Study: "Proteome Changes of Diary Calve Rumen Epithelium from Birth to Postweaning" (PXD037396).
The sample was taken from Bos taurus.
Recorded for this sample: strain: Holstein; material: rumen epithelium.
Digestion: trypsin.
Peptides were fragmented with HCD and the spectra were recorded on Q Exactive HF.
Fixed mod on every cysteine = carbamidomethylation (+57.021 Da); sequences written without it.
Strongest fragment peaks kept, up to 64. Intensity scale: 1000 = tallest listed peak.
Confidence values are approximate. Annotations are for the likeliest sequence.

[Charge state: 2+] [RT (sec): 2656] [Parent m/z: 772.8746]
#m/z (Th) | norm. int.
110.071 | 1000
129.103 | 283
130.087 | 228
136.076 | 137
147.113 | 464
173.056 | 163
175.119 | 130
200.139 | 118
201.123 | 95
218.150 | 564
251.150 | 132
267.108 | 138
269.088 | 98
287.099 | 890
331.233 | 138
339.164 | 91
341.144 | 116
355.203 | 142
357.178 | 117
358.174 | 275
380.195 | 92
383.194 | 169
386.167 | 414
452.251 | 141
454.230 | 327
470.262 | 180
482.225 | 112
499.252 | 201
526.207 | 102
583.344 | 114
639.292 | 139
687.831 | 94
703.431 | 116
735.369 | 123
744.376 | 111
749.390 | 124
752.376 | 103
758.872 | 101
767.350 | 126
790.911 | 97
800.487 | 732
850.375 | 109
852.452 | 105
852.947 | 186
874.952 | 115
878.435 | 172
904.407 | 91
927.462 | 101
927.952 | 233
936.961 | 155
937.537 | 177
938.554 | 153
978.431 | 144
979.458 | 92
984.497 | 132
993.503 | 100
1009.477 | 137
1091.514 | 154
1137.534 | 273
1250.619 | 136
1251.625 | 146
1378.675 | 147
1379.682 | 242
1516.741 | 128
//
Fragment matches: 175.119 (y1), 383.194 (b4), 454.230 (b5), 850.375 (y7), 978.431 (y8), 1091.514 (y9)
Top candidate: [Gln->pyro-Glu]-QGTLALQEAQDTMR
Certainty: fairly confident, 90%
Modified residues: cyclisation to pyroglutamate on the N-terminus
Chemical formula: C63H105N19O24S
Calculated mass: 1543.7301 Da
Matched intensity: 8%
Cleavages seen: 5 of 13
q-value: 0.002
Likely interfering peptide: DGNVLLHEMQIQHPTASLIAK (3+), giving 147.113 (y1), 173.056 (b2), 218.150 (y2), 287.099 (b3), 331.233 (y3), 386.167 (b4), 499.252 (b5), 703.431 (y7), 749.390 (b7), 800.487 (y8), 878.435 (b8), 1009.477 (b9), 1137.534 (b10), 1250.619 (b11), 1378.675 (b12)